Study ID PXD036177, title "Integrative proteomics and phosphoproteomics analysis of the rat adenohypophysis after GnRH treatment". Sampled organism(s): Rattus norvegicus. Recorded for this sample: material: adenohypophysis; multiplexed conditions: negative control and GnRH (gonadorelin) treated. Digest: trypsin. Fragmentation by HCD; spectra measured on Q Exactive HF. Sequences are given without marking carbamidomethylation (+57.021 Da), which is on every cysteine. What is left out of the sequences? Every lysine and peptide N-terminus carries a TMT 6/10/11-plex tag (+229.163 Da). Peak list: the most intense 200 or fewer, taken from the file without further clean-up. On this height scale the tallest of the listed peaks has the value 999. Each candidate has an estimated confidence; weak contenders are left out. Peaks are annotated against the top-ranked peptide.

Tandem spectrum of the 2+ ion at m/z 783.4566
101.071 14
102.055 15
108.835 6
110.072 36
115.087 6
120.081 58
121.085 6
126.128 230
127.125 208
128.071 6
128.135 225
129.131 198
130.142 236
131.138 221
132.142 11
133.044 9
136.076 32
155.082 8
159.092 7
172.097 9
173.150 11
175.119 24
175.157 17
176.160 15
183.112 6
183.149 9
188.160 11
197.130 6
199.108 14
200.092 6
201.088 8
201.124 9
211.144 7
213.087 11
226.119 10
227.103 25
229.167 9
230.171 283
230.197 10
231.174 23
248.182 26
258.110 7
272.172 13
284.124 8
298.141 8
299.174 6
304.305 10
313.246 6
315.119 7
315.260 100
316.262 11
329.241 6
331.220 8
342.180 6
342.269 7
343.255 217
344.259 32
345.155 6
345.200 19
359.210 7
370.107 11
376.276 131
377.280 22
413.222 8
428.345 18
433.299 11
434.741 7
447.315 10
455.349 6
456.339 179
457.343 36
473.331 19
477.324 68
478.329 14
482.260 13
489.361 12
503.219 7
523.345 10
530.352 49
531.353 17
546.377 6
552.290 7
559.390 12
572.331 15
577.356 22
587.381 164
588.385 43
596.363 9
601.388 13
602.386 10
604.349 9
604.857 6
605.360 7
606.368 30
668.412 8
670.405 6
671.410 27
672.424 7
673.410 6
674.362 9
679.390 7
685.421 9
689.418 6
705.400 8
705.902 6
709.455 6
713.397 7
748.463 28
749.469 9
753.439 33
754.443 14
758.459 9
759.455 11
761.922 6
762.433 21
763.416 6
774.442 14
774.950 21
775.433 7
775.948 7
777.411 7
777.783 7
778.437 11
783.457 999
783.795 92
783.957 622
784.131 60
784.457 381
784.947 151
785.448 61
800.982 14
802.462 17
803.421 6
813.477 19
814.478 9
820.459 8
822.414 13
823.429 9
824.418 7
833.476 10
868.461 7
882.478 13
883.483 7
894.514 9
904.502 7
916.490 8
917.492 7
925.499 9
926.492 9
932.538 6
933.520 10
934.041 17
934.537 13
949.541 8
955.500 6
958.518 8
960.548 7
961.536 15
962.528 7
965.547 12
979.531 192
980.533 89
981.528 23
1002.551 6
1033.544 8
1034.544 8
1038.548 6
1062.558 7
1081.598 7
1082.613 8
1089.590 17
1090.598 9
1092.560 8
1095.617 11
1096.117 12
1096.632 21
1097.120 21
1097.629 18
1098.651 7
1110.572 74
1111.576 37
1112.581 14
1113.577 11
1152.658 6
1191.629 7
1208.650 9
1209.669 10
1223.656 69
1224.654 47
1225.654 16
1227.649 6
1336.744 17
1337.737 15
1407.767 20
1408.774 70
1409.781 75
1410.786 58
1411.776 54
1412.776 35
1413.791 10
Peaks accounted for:
ion	m/z
y1	376.276
y2	477.324
y3	606.368
y4	753.439
y5	882.478
y6	979.531
y7	1110.572
y8	1223.656
b1	343.255
b2	456.339
b3	587.381
b5	813.477
b6	960.548
b7	1089.590
y7-H2O	1092.560
a1	315.260
a2	428.345
a3	559.390
precursor-NH3 2+	774.950
precursor 2+	783.457
int(PE-CO)	199.108
int(PE)	227.103
immonium E	102.055
immonium F	120.081
cleaved tag	230.171
reporter ion	126.128
reporter ion	127.125
reporter ion	128.135
reporter ion	129.131
reporter ion	130.142
reporter ion	131.138
immonium F M+1	121.085
reporter ion M+1	132.142
cleaved tag M+1	231.174
a1 M+1	316.262
b1 M+1	344.259
y1 M+1	377.280
b2 M+1	457.343
y2 M+1	478.329
b3 M+1	588.385
y4 M+1	754.443
precursor 2+ M+1	783.957
precursor 2+ M+2	784.457
b5 M+1	814.478
y5 M+1	883.483
y6 M+1	980.533
y6 M+2	981.528
b7 M+1	1090.598
y7 M+1	1111.576
y7 M+2	1112.581
y7 M+3	1113.577
y8 M+1	1224.654
y8 M+2	1225.654
Candidate: IIMPEFETK [confident]
Modifications: only the fixed ones
Formula: C67[13C]8H122N12[15N]2O19S
Theoretical neutral mass: 1564.8940 Da
Share of listed intensity explained: 72%
Bonds covered: 8 of 8
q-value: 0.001
Residues the ladder does not order: none